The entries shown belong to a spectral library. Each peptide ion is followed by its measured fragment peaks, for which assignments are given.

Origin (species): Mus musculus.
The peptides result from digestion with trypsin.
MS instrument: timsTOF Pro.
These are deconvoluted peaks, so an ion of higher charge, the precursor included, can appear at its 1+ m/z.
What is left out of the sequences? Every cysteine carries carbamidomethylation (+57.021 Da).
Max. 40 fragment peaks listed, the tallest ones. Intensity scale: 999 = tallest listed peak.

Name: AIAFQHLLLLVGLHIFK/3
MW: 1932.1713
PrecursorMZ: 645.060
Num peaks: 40
308.17 373
340.24 325
346.18 265
383.22 325
398.76 290
469.79 278
498.27 344
521.32 477
544.32 237 y4
555.88 331
584.70 334
586.32 265
587.34 341
610.31 246
623.38 344
636.37 366
639.36 242
657.40 404 y5
668.35 417 b6
678.83 319
696.41 278
701.95 331 y12(2+)
703.45 310
710.40 464
714.44 579 y6
715.43 534
781.43 645 b7
796.45 240
813.49 999 y7
823.47 464
871.53 243
894.53 787 b8
926.56 268
927.57 436
996.62 234
1007.61 427 b9
1035.26 272
1040.65 246
1092.67 467
1152.75 326 y10
How sure: very strong, 99%

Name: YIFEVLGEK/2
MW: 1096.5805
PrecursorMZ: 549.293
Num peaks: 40
231.11 69
249.16 83 a2
298.15 75
333.17 188 y3
376.18 52
402.29 72
411.23 75 y7(2+)
446.26 205 y4
454.74 50
487.27 42
489.28 52
505.71 52
517.31 75
528.27 60
540.23 54
545.33 237 y5
546.29 91
553.27 76 b4
557.25 90
614.35 42
614.38 43
626.39 41
627.34 66
631.32 44
659.35 100
660.37 53
674.37 389 y6
677.86 49
703.40 56
737.39 45
774.42 74
779.43 93
781.45 117
803.43 44 y7-H2O
816.38 50
821.44 999 y7
855.44 65
934.53 245 y8
985.49 72
1074.46 54
How sure: very strong, 99%